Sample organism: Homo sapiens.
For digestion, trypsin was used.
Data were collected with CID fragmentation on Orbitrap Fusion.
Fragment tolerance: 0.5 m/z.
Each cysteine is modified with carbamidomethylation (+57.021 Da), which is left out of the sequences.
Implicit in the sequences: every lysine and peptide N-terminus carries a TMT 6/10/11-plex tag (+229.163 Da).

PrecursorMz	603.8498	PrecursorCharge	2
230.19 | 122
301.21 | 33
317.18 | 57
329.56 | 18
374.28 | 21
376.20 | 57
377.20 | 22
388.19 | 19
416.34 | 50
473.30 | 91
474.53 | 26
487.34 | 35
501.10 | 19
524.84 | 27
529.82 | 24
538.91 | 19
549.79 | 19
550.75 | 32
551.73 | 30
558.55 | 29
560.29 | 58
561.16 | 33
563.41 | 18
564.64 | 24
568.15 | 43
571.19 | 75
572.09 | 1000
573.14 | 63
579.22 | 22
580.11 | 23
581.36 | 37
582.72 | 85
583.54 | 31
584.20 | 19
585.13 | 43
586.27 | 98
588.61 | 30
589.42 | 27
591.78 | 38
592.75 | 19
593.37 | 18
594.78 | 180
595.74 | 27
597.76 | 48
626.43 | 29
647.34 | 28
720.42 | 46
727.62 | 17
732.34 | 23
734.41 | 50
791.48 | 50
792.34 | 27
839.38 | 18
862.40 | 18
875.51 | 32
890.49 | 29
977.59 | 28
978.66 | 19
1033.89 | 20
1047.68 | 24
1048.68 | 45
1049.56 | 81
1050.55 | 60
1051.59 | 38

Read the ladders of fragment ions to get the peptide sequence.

Neutral mass 1205.685 Da (precursor m/z 603.8498, 2+).

y ladder as read from the C-terminus, with water plus a proton (19.018) as the base:
y1 376.20: +357.18 = K(+229.16)
y2 473.30: +97.10 = P
y3 560.29: +86.99 = S
y4 720.42: +160.13 = C(+57.02)
y5 791.48: +71.06 = A
y6 890.49: +99.01 = V
What remains between the final y ion and the whole peptide (MH+)? 316.20 = S with the terminal +229.16

Stepping through the b ions from the N-terminus, beginning from a proton (1.007):
b1 317.18: +316.17 = S with the terminal +229.16
b2 416.34: +99.16 = V
b3 487.34: +71.00 = A
b4 647.34: +160.00 = C(+57.02)
b5 734.41: +87.07 = S
From the last b ion to the whole peptide (MH+, less water): 454.27 = possibly K(+229.16) + P (order not shown)

The match is SVACSPK (calculated mass 1205.684 Da).

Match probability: 99%
Identified fragments: 317.18 b1; 376.20 y1; 416.34 b2; 473.30 y2; 487.34 b3; 560.29 y3; 594.78 p-18^2; 647.34 b4; 720.42 y4; 734.41 b5; 791.48 y5; 792.34 y5 iso1; 890.49 y6